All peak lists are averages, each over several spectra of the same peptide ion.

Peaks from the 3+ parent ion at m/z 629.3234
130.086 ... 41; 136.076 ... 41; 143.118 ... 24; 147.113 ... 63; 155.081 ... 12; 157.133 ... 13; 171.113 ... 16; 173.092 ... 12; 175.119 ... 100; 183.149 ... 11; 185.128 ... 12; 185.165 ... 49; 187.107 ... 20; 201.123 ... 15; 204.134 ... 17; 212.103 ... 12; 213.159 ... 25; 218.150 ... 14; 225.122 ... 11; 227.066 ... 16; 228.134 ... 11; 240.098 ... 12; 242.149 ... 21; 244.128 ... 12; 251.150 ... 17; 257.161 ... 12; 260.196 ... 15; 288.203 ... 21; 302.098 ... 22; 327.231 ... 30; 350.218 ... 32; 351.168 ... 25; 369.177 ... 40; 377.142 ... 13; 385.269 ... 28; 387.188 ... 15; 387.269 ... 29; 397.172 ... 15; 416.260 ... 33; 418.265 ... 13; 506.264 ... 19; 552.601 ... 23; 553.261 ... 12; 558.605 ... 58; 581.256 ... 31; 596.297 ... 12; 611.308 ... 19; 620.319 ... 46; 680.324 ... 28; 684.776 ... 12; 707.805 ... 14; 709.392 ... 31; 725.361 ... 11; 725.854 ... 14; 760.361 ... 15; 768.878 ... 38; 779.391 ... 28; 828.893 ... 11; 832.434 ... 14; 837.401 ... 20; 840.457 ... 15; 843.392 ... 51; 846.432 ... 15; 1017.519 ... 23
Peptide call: VLHSAWL(+31.99)NSHYQTGLK - 99%
Chemical formula: C85H128N24O25
Cleavages seen: 8 of 15
From protein: Magnesium-transporting ATPase, P-type 1 (mgtA, P0ABB8)
Location: 399-414
Organism: Escherichia coli
Explained peaks:
147.113	y1
260.196	y2
418.265	y4
709.392	y6
725.361	y12++
768.878	y13++
837.401	y14++
558.605	y14+++
596.297	y15+++
213.159	b2
350.218	b3
130.086	y1-NH3
201.123	y4-NH3++
760.361	y13-NH3++
828.893	y14-NH3++
725.854	b12-H2O++
185.165	a2
136.076	Imm-Y

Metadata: Organism(s): Escherichia coli. Fragmentation by HCD.